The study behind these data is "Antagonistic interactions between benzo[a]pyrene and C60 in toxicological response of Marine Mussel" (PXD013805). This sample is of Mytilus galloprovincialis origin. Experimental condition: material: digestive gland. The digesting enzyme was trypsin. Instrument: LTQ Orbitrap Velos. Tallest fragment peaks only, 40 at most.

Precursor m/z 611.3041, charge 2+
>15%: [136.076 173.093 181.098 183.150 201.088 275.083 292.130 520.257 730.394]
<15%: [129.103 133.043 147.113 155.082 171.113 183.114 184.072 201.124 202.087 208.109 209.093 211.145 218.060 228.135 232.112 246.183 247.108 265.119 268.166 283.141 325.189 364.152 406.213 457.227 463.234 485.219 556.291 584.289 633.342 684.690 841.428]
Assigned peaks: y1 at 147.113, y2 at 246.183, y3 at 406.213, y4 at 463.234, y5 at 520.257, y6 at 633.342, y7 at 730.394, b2 at 201.088, b3 at 364.152, y1-H2O at 129.103, y8-NH3 at 841.428, a2 at 173.093, internal LG at 171.113, internal PL-CO at 183.150, internal PL at 211.145, internal GC[+57.0215] at 218.060, internal LGG at 228.135, internal PLG at 268.166, internal GGC[+57.0215] at 275.083, internal YQ at 292.130, internal PLGG at 325.189, internal PLGGC[+57.0215] at 485.219, internal PLGGC[+57.0215]V at 584.289, Imm-C(cam) at 133.043, Imm-Y at 136.076
Sequence: AEYQPLGGC[+57.0215]VK
Probability correct: 0.99
Formula: C53H84N14O17S
Monoisotopic mass: 1220.5860 Da
Mass error: +6.3 ppm
Intensity explained: 77%
Protein match: Actin-interacting protein 1 (MGAL_10B076930, A0A8B6HDB4)
Organism: Mytilus galloprovincialis
Measured neutral mass: 1220.594 Da